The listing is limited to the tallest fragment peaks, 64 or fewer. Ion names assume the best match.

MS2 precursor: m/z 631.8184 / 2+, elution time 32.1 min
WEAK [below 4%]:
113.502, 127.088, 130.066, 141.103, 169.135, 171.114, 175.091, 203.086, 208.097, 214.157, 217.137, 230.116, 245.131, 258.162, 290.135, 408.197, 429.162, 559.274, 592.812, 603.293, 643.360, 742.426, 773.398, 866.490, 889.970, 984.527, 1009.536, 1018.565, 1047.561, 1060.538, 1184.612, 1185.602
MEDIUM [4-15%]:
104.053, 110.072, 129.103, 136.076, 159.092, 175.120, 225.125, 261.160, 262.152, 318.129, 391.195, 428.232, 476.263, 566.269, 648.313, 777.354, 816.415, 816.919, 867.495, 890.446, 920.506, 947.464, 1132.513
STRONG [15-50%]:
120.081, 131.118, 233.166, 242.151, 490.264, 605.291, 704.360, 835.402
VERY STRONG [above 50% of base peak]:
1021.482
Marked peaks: 104.053 [M immonium], 159.092 [W immonium], 175.120 [y1], 214.157 [a2], 225.125 [b2-NH3], 242.151 [b2], 262.152 [y2], 290.135 [int. WM-CO], 318.129 [int. WM], 391.195 [y3], 428.232 [b3], 490.264 [y4], 559.274 [b4], 566.269 [y9-H2O++], 605.291 [y5], 704.360 [y6], 835.402 [y7], 1021.482 [y8], 1132.513 [y9-NH3]
First choice: LQWMVDVESR (0.99)
Chemical formula: C55H87N15O17S
Intensity explained: 61%
Backbone bonds with an ion: 8 of 9
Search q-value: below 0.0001
Observed mass: 1261.622 Da
Order not fixed by the main ion series: L1-Q2

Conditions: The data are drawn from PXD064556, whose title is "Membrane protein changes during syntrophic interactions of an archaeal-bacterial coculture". The study covers Nitratidesulfovibrio vulgaris str. Hildenborough and Methanococcus maripaludis S2. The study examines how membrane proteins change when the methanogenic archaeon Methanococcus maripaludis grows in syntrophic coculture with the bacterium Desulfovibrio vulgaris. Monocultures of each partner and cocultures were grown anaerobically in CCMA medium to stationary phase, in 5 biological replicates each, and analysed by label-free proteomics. Sample details: material: whole cells; medium: CCMA medium, anaerobic, 37 °C; time: stationary phase. Proteins were cut into peptides with trypsin. How were the spectra acquired? On Orbitrap Exploris 480, using HCD.